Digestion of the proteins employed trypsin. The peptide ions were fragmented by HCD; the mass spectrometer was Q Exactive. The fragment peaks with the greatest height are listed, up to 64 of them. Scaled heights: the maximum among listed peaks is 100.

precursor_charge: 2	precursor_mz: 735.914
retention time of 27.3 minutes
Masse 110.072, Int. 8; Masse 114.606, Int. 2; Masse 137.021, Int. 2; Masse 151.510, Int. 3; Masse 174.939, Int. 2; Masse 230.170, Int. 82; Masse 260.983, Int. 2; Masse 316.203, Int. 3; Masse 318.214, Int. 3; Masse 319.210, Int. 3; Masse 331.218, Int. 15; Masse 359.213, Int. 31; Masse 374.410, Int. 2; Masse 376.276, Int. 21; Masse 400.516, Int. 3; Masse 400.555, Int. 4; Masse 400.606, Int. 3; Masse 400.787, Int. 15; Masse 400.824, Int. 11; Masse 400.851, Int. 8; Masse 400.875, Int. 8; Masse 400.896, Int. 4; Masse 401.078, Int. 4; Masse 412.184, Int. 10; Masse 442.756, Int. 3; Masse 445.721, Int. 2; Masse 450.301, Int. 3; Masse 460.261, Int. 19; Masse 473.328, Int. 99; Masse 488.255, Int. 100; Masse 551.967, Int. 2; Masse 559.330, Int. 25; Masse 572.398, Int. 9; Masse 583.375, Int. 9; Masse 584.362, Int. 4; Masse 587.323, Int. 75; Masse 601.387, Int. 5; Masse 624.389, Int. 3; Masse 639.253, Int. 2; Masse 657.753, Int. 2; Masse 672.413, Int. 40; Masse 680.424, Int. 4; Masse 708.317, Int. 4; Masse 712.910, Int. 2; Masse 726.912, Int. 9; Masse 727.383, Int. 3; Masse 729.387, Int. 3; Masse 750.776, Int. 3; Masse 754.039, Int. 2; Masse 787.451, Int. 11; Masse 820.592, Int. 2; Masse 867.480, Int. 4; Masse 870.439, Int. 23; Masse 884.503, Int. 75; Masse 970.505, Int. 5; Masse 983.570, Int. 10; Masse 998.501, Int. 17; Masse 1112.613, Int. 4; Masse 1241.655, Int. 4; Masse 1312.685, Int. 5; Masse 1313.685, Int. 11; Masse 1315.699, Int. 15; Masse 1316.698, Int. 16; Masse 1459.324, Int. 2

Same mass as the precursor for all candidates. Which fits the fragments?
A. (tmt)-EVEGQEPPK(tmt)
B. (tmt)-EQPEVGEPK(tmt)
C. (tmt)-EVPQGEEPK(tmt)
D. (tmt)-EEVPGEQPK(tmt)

(tmt)-EEVPGEQPK(tmt), listed as D. The matched b and y ions number 8 for A, 5 for B, 5 for C and 13 for D.

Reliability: 99%
Labelled peaks:
ion	m/z
b2	488.26
y2	473.33
cleaved tag	230.17
b3	587.32
y6	884.50
b1	359.21
a3	559.33
b6	870.44
y1	376.28
a2	460.26
b7	998.50
a1	331.22
y5	787.45
int. PGEQ	412.18
y7	983.57
y3-H2O	583.38
precursor-H2O++	726.91
y3	601.39
a7	970.51
y8	1112.61
y6-NH3	867.48
y3-NH3	584.36
y6++	442.76